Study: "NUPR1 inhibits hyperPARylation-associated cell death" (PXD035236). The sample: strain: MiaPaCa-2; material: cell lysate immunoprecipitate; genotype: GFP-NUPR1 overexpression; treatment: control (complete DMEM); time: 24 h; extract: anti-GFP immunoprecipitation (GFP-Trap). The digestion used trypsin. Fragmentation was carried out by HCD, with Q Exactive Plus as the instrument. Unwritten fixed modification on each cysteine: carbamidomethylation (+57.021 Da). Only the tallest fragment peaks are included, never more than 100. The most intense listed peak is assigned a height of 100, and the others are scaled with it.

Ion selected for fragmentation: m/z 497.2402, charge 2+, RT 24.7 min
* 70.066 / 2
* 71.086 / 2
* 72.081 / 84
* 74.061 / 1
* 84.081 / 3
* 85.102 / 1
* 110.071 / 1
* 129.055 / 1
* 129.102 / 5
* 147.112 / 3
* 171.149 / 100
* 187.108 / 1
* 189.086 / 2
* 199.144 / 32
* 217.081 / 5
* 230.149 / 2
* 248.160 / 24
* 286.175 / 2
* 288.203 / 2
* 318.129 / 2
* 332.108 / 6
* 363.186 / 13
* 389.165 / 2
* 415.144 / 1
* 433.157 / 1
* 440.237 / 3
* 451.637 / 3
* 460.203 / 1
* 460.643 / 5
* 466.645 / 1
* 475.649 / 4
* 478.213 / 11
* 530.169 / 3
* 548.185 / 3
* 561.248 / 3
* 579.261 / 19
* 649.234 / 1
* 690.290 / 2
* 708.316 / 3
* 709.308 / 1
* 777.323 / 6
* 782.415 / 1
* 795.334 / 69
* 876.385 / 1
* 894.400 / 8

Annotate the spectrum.
147.112 (y1), 248.160 (y2), 363.186 (y3), 478.213 (y4), 579.261 (y5), 795.334 (y7), 894.400 (y8), 199.144 (b2), 286.175 (b3), 129.102 (y1-H2O), 230.149 (y2-H2O), 460.203 (y4-H2O), 561.248 (y5-H2O), 690.290 (y6-H2O), 777.323 (y7-H2O), 389.165 (y7-H2O^2+), 876.385 (y8-H2O), 171.149 (a2), 187.108 (int(VS)), 189.086 (int(SE-CO)), 217.081 (int(SE)), 318.129 (int(SET)), 332.108 (int(TN(deam)D)), 433.157 (int(SETN(deam))), 72.081 (imm. V), 74.061 (imm. T), 84.081 (imm. K-NH3)

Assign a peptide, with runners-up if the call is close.
VVSETN(deam)DTK
Confidence: high

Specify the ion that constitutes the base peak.
The peak at m/z 171.149 comes from a2, that is, the first 2 residues (VV), charge 1+, minus CO.

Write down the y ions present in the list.
y1, y2, y3, y4, y5, y7 and y8.

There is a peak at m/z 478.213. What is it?
m/z 478.213 corresponds to y4, i.e. the last 4 residues (NDTK), charge 1+.

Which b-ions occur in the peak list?
b2 and b3.